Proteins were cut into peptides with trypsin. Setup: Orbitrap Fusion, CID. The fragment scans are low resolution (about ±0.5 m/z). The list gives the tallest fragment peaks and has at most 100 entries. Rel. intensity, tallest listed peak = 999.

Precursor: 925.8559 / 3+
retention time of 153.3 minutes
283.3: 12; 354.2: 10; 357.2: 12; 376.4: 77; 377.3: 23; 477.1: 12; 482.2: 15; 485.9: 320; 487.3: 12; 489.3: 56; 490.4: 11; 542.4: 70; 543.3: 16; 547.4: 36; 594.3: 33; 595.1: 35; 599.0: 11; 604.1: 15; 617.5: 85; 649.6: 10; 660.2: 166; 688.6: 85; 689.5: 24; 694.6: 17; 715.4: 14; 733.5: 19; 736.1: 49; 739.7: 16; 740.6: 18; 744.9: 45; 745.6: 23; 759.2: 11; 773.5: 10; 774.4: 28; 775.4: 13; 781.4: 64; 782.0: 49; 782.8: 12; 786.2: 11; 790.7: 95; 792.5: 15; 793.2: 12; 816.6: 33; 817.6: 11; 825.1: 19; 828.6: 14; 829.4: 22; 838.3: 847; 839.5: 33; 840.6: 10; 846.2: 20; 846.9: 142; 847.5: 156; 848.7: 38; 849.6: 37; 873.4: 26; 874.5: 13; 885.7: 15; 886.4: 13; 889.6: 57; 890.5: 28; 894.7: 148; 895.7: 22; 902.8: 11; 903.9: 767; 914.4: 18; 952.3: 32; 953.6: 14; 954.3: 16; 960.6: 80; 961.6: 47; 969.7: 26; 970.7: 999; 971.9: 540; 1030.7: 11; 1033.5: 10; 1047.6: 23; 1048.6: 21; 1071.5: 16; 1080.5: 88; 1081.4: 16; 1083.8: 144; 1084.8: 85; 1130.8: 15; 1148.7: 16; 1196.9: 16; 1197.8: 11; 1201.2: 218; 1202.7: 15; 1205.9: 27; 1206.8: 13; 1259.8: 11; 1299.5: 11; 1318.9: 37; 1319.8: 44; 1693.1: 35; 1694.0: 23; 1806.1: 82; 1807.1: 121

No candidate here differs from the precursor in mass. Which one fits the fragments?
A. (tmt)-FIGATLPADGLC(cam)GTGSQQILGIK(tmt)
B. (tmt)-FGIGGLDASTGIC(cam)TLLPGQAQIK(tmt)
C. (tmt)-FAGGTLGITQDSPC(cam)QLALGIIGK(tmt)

Candidate B, (tmt)-FGIGGLDASTGIC(cam)TLLPGQAQIK(tmt).

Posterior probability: 99%
Peak labels:
376.4,y1
489.3,y2
617.5,y3
688.6,y4
816.6,y5
970.7,y7
485.9,y7^2
1083.8,y8
542.4,y8^2
547.4,b3
774.4,b6
889.6,b7
960.6,b8
1047.6,b9
1318.9,b12
660.2,b12^2
790.7,b14^2
1693.1,b15
846.9,b15^2
1806.1,b16
903.9,b16^2
952.3,b17^2
1080.5,b20^2
594.3,b11-H2O^2
838.3,b15-H2O^2
894.7,b16-H2O^2
490.4,y2 M+1
689.5,y4 M+1
775.4,b6 M+1
817.6,y5 M+1
890.5,b7 M+1
961.6,b8 M+1
1084.8,y8 M+1
1694.0,b15 M+1